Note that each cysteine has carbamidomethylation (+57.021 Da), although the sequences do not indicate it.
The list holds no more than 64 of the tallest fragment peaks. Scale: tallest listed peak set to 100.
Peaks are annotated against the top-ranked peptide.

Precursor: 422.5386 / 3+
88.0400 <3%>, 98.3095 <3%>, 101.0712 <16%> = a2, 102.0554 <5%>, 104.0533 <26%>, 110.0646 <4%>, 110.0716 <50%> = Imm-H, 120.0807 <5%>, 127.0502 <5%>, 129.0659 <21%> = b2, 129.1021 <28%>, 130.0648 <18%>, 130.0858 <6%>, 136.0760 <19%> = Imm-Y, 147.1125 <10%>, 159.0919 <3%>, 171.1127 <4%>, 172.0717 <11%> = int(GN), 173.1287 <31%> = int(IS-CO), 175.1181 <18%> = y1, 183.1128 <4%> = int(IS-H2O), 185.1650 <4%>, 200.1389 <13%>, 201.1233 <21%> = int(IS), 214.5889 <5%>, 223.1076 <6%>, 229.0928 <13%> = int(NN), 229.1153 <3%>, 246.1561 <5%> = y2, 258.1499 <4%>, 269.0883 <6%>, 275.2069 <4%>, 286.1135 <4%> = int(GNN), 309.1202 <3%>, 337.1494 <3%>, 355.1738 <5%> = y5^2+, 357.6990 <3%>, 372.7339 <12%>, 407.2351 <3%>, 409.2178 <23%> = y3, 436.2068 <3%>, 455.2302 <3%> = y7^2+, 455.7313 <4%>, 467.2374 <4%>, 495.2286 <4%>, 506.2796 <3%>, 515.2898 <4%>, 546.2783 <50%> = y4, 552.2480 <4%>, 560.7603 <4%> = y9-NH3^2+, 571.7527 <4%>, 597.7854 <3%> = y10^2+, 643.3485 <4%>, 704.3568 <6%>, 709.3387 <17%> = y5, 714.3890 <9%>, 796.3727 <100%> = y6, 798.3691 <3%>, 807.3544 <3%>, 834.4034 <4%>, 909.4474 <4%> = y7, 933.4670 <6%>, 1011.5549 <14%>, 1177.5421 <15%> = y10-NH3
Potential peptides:
#1 AGNNISYHYAR - near certain, 99%
Modifications: none; Mass error: -0.7 ppm; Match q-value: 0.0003; Species: Nematostella vectensis; Neutral mass: 1264.594 Da

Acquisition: The sample was sourced from Nematostella vectensis. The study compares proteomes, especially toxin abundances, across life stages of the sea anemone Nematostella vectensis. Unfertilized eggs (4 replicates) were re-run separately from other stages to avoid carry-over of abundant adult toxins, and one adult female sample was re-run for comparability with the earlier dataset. The proteins underwent trypsin digestion. Spectrometer: Q Exactive. Fragment peaks have been charge-reduced to 1+ wherever their charge could be determined.